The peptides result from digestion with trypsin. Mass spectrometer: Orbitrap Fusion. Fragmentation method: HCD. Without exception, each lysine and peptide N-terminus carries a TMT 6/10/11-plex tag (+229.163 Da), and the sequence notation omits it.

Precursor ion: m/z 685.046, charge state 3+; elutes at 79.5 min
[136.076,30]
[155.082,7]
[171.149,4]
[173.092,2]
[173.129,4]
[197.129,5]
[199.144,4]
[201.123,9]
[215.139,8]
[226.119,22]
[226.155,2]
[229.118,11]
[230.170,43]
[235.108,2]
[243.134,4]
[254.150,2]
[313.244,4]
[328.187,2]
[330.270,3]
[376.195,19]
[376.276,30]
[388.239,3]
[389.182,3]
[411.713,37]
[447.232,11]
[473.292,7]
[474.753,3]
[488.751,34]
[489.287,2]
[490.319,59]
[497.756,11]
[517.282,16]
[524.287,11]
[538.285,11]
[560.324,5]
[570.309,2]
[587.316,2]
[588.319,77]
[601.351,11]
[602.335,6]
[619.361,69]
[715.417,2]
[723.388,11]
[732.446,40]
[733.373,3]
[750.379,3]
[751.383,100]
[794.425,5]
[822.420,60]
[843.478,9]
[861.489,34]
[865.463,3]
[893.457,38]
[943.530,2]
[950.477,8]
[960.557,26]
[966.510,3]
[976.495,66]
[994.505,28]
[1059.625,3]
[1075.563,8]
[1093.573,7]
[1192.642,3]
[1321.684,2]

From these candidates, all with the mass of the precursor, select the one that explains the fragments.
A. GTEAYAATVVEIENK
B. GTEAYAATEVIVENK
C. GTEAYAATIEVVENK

A, namely GTEAYAATVVEIENK. Per candidate, the matched b and y ions number 17 for A, 11 for B and 11 for C.

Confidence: 0.99
Ion assignments: {"136.076": "imm Y", "155.082": "AT-H2O internal", "171.149": "VV-CO internal", "173.092": "AT internal", "173.129": "TV-CO internal", "199.144": "VV internal", "201.123": "TV internal", "215.139": "EI-CO internal", "229.118": "VE internal", "230.170": "cleaved tag", "235.108": "AY internal", "243.134": "EI internal", "328.187": "VVE internal", "376.276": "y1+", "388.239": "b2+", "473.292": "y2-NH3+", "489.287": "a3+", "490.319": "y2+", "517.282": "b3+", "560.324": "a4+", "570.309": "b4-H2O+", "588.319": "b4+", "601.351": "y3-H2O+", "602.335": "y3-NH3+", "619.361": "y3+", "715.417": "y4-NH3+", "723.388": "a5+", "732.446": "y4+", "733.373": "b5-H2O+", "751.383": "b5+", "794.425": "a6+", "822.420": "b6+", "843.478": "y5-H2O+", "861.489": "y5+", "865.463": "a7+", "893.457": "b7+", "943.530": "y6-NH3+", "960.557": "y6+", "966.510": "a8+", "976.495": "b8-H2O+", "994.505": "b8+", "1059.625": "y7+", "1075.563": "b9-H2O+", "1093.573": "b9+", "1192.642": "b10+", "1321.684": "b11+"}